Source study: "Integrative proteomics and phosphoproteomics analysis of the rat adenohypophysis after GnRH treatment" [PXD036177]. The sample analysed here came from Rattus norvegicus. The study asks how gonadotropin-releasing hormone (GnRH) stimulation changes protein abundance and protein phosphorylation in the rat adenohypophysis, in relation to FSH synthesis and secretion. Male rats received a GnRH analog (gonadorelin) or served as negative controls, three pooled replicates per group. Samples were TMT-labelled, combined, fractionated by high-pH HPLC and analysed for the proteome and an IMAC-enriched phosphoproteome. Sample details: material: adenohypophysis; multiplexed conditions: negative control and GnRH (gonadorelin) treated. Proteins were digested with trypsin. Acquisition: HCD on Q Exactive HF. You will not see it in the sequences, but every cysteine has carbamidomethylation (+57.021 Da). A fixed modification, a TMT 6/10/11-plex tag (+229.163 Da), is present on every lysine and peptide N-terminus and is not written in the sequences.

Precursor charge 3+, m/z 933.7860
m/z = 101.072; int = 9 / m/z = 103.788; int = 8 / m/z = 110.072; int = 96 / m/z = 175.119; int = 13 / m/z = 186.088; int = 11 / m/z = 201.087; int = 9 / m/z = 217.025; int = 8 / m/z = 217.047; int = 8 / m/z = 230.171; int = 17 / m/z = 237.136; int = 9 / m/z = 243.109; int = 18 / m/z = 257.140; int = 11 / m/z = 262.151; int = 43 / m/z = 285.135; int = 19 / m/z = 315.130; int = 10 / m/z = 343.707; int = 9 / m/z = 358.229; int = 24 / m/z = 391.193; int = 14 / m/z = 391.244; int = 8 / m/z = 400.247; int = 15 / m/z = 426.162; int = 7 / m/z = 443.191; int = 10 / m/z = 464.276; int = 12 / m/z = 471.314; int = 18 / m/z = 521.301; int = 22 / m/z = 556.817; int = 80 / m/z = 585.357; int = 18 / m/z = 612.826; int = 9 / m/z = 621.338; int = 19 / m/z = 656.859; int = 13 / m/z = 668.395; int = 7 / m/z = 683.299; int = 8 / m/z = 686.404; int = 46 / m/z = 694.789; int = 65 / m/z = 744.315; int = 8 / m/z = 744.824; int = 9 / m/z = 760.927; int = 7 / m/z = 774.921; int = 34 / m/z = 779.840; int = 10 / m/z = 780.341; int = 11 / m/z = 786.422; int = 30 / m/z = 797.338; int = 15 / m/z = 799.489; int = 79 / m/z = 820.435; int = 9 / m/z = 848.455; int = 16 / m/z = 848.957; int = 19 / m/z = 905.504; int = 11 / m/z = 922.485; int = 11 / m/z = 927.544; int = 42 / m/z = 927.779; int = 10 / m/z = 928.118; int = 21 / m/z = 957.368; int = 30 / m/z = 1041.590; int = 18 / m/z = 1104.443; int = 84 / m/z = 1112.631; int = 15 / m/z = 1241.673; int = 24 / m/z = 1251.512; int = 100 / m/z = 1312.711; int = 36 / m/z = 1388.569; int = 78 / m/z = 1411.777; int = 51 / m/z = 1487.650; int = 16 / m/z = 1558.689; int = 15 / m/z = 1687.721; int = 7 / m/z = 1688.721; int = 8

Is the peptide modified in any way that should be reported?
Modifications to report: none.

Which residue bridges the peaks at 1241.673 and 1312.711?
The match is alanine (A): gap 71.038, residue mass 71.037.

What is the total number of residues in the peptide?
The peptide has 21 residues.

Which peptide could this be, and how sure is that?
QLNTIQNAEAVHFFCNYEESR (prob. 0.99)

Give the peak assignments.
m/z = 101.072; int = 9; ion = immonium Q / m/z = 103.788; int = 8; ion = ? / m/z = 110.072; int = 96; ion = immonium H / m/z = 175.119; int = 13; ion = y1 / m/z = 186.088; int = 11; ion = internal-NA / m/z = 201.087; int = 9; ion = internal-AE / m/z = 217.025; int = 8; ion = ? / m/z = 217.047; int = 8; ion = ? / m/z = 230.171; int = 17; ion = whole tag / m/z = 237.136; int = 9; ion = internal-VH / m/z = 243.109; int = 18; ion = internal-QN / m/z = 257.140; int = 11; ion = internal-HF-CO / m/z = 262.151; int = 43; ion = y2 / m/z = 285.135; int = 19; ion = internal-HF / m/z = 315.130; int = 10; ion = internal-NAE / m/z = 343.707; int = 9; ion = ? / m/z = 358.229; int = 24; ion = b1 / m/z = 391.193; int = 14; ion = y3 / m/z = 391.244; int = 8; ion = ? / m/z = 400.247; int = 15; ion = ? / m/z = 426.162; int = 7; ion = ? / m/z = 443.191; int = 10; ion = internal-QNAE / m/z = 464.276; int = 12; ion = ? / m/z = 471.314; int = 18; ion = b2 / m/z = 521.301; int = 22; ion = ? / m/z = 556.817; int = 80; ion = ? / m/z = 585.357; int = 18; ion = b3 / m/z = 612.826; int = 9; ion = ? / m/z = 621.338; int = 19; ion = ? / m/z = 656.859; int = 13; ion = ? / m/z = 668.395; int = 7; ion = b4-H2O / m/z = 683.299; int = 8; ion = y5 / m/z = 686.404; int = 46; ion = b4 / m/z = 694.789; int = 65; ion = y10(2+) / m/z = 744.315; int = 8; ion = ? / m/z = 744.824; int = 9; ion = ? / m/z = 760.927; int = 7; ion = ? / m/z = 774.921; int = 34; ion = b12(2+) / m/z = 779.840; int = 10; ion = y12(2+) / m/z = 780.341; int = 11; ion = y12(2+) iso1 / m/z = 786.422; int = 30; ion = ? / m/z = 797.338; int = 15; ion = y6 / m/z = 799.489; int = 79; ion = b5 / m/z = 820.435; int = 9; ion = ? / m/z = 848.455; int = 16; ion = b13(2+) / m/z = 848.957; int = 19; ion = b13(2+) iso1 / m/z = 905.504; int = 11; ion = ? / m/z = 922.485; int = 11; ion = ? / m/z = 927.544; int = 42; ion = b6 / m/z = 927.779; int = 10; ion = precursor-H2O(3+) / m/z = 928.118; int = 21; ion = precursor-H2O(3+) iso1 / m/z = 957.368; int = 30; ion = y7 / m/z = 1041.590; int = 18; ion = b7 / m/z = 1104.443; int = 84; ion = y8 / m/z = 1112.631; int = 15; ion = b8 / m/z = 1241.673; int = 24; ion = b9 / m/z = 1251.512; int = 100; ion = y9 / m/z = 1312.711; int = 36; ion = b10 / m/z = 1388.569; int = 78; ion = y10 / m/z = 1411.777; int = 51; ion = b11 / m/z = 1487.650; int = 16; ion = y11 / m/z = 1558.689; int = 15; ion = y12 / m/z = 1687.721; int = 7; ion = y13 / m/z = 1688.721; int = 8; ion = y13 iso1